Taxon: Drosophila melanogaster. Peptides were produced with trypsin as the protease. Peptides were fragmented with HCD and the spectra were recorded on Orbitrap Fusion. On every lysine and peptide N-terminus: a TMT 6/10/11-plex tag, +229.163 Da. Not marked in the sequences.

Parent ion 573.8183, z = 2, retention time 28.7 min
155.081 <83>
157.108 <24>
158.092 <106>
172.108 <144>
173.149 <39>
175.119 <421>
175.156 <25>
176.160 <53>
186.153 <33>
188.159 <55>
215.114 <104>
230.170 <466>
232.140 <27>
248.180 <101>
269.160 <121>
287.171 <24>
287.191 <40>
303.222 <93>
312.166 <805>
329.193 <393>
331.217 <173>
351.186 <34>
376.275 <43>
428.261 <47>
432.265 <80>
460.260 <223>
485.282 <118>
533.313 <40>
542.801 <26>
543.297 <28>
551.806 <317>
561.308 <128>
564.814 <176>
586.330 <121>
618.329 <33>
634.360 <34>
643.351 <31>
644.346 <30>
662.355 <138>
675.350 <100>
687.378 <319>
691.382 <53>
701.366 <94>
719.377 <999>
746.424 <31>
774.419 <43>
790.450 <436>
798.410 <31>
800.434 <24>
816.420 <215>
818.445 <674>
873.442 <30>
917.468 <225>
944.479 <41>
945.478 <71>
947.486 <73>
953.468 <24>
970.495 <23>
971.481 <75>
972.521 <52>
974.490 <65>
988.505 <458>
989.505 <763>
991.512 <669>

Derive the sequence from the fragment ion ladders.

The neutral mass of the precursor (m/z 573.8183, 2+) is 1145.622 Da.

y ions in order from the C-terminus, measured from water plus a proton (19.018):
y1 175.119: +156.101 = R
y2 232.140: +57.021 = G
y3 329.193: +97.053 = P
y4 428.261: +99.068 = V
y5 485.282: +57.021 = G
y6 586.330: +101.048 = T
y7 687.378: +101.048 = T
y8 816.420: +129.042 = E
Gap from the last y ion to MH+: 330.21 = T with the terminal +229.16

Reading from the N-terminal end, the b series starts at a proton (1.007):
b1 331.217: +330.210 = T with the terminal +229.16
b2 460.260: +129.043 = E
b3 561.308: +101.048 = T
b4 662.355: +101.047 = T
b5 719.377: +57.022 = G
b6 818.445: +99.068 = V
b8 972.521: +154.076 = a gap that fits G + P (order open)
From the final b ion to the full peptide (MH+, water subtracted): 156.10 = R

The matched peptide reads TETTGVPGR and has a calculated mass of 1145.624 Da.

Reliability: almost certain
Ion assignments: 719.377 = b5, 312.166 = y3-NH3, 818.445 = b6, 230.170 = whole tag, 790.450 = a6, 175.119 = y1, 329.193 = y3, 687.378 = y7, 460.260 = b2, 816.420 = y8, 564.814 = precursor-H2O²⁺, 331.217 = b1, 662.355 = b4, 561.308 = b3, 586.330 = y6, 485.282 = y5, 158.092 = y1-NH3, 215.114 = y2-NH3, 701.366 = b5-H2O, 303.222 = a1, 155.081 = int. PG, 432.265 = a2, 691.382 = a5, 972.521 = b8, 428.261 = y4, 533.313 = a3, 634.360 = a4, 798.410 = y8-H2O, 644.346 = b4-H2O, 543.297 = b3-H2O, 232.140 = y2, 157.108 = y1-H2O, 800.434 = b6-H2O